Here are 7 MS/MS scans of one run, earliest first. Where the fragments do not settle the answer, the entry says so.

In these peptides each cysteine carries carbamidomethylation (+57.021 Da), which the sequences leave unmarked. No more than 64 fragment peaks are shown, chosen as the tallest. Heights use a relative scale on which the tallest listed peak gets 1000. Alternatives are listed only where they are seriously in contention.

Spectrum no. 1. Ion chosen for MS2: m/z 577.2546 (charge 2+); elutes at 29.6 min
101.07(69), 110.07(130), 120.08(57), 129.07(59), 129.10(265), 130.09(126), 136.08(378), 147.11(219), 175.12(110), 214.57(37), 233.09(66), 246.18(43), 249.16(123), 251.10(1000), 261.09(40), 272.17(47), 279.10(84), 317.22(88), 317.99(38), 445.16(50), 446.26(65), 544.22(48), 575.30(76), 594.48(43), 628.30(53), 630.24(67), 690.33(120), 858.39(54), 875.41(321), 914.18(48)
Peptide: DYGQDEEAVK
Match probability: 99%
Monoisotopic mass: 1152.4935 Da
Assigned peaks: 101.07 [imm Q], 129.10 [y1-H2O], 130.09 [y1-NH3], 136.08 [imm Y], 147.11 [y1], 246.18 [y2], 251.10 [a2], 261.09 [b2-H2O], 279.10 [b2], 317.22 [y3], 445.16 [int(DEEA)], 446.26 [y4], 575.30 [y5], 690.33 [y6], 858.39 [y8-NH3], 875.41 [y8]

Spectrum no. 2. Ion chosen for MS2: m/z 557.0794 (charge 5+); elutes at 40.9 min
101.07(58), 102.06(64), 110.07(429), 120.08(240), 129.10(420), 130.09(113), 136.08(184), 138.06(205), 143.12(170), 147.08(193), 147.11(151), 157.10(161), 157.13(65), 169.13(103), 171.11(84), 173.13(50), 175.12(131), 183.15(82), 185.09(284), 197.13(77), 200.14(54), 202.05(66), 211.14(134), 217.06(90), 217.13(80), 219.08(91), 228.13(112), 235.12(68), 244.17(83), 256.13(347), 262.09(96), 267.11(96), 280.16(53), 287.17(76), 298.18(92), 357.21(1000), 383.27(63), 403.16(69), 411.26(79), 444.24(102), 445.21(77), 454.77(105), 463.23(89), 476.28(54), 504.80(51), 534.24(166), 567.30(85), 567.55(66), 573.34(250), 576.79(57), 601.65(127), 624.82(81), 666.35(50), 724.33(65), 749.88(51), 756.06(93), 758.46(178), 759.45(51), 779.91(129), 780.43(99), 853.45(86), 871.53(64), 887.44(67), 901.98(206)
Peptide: [Formyl]-GVAM[Oxidation]NPVEHPFGGGNHQHIGKPSTIR
Match probability: 35%
Assigned peaks: 101.07 [imm Q], 102.06 [imm E], 110.07 [imm H], 120.08 [imm F], 157.10 [a2], 175.12 [y1], 185.09 [b2], 228.13 [a3], 256.13 [b3], 287.17 [y5^2+], 403.16 [b4], 463.23 [int(PVEH)], 476.28 [y4], 504.80 [y9^2+], 573.34 [y5], 601.65 [y17^3+], 758.46 [y7], 779.91 [y15^2+], 853.45 [y16^2+], 871.53 [y8], 901.98 [y17^2+]

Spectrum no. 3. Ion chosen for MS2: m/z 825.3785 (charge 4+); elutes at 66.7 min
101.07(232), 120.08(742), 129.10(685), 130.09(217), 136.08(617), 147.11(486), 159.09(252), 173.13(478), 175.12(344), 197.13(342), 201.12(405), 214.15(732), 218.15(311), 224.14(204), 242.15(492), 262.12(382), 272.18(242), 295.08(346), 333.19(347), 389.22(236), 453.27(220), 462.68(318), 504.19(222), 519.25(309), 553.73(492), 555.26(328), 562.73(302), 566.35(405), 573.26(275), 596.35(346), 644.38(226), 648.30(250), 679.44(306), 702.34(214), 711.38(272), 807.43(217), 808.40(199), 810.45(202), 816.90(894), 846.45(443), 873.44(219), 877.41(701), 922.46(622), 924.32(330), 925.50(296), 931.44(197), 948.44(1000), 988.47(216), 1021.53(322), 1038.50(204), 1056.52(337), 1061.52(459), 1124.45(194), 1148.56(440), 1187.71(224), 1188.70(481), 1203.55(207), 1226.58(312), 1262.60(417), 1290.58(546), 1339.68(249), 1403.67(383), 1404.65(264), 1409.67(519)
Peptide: M[Dioxidation]MVDKDGDVTVTNDGATILSM[Oxidation]MDVDHQIAK
Match probability: 20%
Other contenders: MM[Dioxidation]VDKDGDVTVTNDGATILSM[Oxidation]MDVDHQIAK [15%]
Assigned peaks under the best match: 101.07 [imm Q], 129.10 [y1-H2O], 130.09 [y1-NH3], 147.11 [y1], 201.12 [y2-NH3], 218.15 [y2], 295.08 [b2], 462.68 [b8^2+], 553.73 [b10-H2O^2+], 562.73 [b10^2+], 596.35 [y5], 702.34 [y12^2+], 711.38 [y6], 810.45 [y7], 873.44 [y16^2+], 1038.50 [y19^2+], 1056.52 [y9], 1124.45 [b10], 1203.55 [y10], 1226.58 [y11-CH4SO], 1290.58 [y11], 1339.68 [y12-CH4SO], 1403.67 [y12]

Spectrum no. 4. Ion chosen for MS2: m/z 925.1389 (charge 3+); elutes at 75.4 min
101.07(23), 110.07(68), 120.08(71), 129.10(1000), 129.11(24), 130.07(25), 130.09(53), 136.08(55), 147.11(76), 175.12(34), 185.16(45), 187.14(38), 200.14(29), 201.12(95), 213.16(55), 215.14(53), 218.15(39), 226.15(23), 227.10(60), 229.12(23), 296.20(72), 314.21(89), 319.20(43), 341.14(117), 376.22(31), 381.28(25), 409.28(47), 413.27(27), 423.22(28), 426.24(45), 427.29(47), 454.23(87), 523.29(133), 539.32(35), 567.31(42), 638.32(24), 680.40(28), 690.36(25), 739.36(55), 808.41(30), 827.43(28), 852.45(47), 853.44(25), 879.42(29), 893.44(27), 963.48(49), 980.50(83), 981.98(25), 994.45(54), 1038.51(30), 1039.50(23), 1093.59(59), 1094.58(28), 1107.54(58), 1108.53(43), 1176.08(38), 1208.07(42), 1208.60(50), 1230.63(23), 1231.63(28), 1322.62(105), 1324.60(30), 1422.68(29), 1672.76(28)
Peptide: DLKPENILLN[Deamidated]EDM[Oxidation]HIQITDFGTAK picked at isotope +1
Match probability: 60%
Other contenders: DLKPENILLNEDM[Oxidation]HIQITDFGTAK picked at isotope +2 [25%]
Assigned peaks under the best match: 101.07 [imm Q], 110.07 [imm H], 120.08 [imm F], 129.10 [y1-H2O], 130.09 [y1-NH3], 147.11 [y1], 200.14 [y2-H2O], 201.12 [a2], 218.15 [y2], 229.12 [b2], 319.20 [y3], 341.14 [int(PEN)], 376.22 [y4], 454.23 [int(PENI)], 523.29 [y5], 567.31 [b10-H2O^2+], 638.32 [y6], 680.40 [int(PENILL)], 739.36 [y7], 852.45 [y8], 963.48 [y9-NH3], 980.50 [y9], 981.98 [y17^2+], 1038.51 [y18^2+], 1093.59 [y10], 1208.60 [y21^2+]

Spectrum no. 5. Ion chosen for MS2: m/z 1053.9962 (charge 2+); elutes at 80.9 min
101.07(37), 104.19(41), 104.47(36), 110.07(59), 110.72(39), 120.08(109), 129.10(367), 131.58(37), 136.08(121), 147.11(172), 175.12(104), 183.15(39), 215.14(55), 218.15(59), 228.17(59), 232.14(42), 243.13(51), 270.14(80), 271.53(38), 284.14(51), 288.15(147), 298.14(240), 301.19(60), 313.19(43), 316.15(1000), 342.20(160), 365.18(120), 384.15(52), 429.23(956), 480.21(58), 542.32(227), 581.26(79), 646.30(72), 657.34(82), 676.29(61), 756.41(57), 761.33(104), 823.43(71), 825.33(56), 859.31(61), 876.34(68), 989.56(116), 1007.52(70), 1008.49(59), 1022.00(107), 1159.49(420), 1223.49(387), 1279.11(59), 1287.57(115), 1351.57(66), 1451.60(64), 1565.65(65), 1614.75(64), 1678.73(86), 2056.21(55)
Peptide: [Formyl]-SSILLDVKPWDDETDM[Oxidation]AK
Match probability: 90%
Monoisotopic mass: 2105.9827 Da
Assigned peaks: 129.10 [y1-H2O], 147.11 [y1], 218.15 [y2], 228.17 [int(VK)], 284.14 [int(PW)], 288.15 [a3], 298.14 [b3-H2O], 301.19 [y3-CH4SO], 316.15 [b3], 342.20 [int(LLD)], 365.18 [y3], 429.23 [b4], 480.21 [y4], 542.32 [b5], 581.26 [y5], 657.34 [b6], 676.29 [y11^2+], 756.41 [b7], 761.33 [y7-CH4SO], 825.33 [y7], 1022.00 [prec-CH4SO^2+], 1159.49 [y10-CH4SO], 1223.49 [y10], 1351.57 [y11]

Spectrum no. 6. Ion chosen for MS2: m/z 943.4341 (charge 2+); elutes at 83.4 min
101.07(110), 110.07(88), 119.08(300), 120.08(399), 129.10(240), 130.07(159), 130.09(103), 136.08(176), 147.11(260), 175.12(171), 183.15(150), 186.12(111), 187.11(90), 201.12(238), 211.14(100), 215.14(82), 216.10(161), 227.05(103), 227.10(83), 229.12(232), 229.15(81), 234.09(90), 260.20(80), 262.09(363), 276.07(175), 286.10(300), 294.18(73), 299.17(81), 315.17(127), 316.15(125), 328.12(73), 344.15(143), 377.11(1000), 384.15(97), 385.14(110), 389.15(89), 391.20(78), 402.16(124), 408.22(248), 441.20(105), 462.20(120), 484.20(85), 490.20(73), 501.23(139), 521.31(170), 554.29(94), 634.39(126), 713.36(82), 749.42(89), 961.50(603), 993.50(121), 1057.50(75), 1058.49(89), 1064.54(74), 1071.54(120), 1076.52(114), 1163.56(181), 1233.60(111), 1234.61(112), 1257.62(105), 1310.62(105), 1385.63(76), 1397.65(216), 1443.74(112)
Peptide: NATN[Deamidated]VEQAFMTM[Oxidation]AAEIK
Match probability: 30%
Other contenders: N[Deamidated]ATNVEQAFM[Oxidation]TMAAEIK [25%]; N[Deamidated]ATNVEQAFMTM[Oxidation]AAEIK [25%]
Assigned peaks under the best match: 101.07 [imm Q], 120.08 [imm F], 129.10 [y1-H2O], 130.09 [y1-NH3], 147.11 [y1], 260.20 [y2], 384.15 [b4-H2O], 385.14 [b4-NH3], 402.16 [b4], 484.20 [b5-NH3], 501.23 [b5], 1057.50 [y9], 1064.54 [y10-CH4SO], 1385.63 [y12]

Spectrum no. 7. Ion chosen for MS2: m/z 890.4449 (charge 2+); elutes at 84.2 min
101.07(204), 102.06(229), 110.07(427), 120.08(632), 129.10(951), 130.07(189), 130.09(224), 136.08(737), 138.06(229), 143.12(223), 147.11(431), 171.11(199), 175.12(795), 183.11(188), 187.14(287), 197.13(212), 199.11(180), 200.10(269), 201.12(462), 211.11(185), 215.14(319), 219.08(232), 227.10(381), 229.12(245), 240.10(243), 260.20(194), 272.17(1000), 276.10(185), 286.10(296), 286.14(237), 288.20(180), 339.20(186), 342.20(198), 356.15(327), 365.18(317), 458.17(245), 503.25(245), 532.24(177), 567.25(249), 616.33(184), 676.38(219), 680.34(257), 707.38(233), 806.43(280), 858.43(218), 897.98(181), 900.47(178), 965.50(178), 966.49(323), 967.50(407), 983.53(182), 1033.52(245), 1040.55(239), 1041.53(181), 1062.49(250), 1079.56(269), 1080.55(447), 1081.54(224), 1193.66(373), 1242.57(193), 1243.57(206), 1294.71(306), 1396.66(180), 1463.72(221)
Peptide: unidentified

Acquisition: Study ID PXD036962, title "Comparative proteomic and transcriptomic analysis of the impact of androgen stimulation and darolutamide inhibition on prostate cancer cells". The sample analysed here came from Homo sapiens. Recorded for this sample: strain: VCaP; material: prostate cancer cell line. Digest: trypsin. For these measurements the instrument was Q Exactive Plus and fragmentation was done by HCD.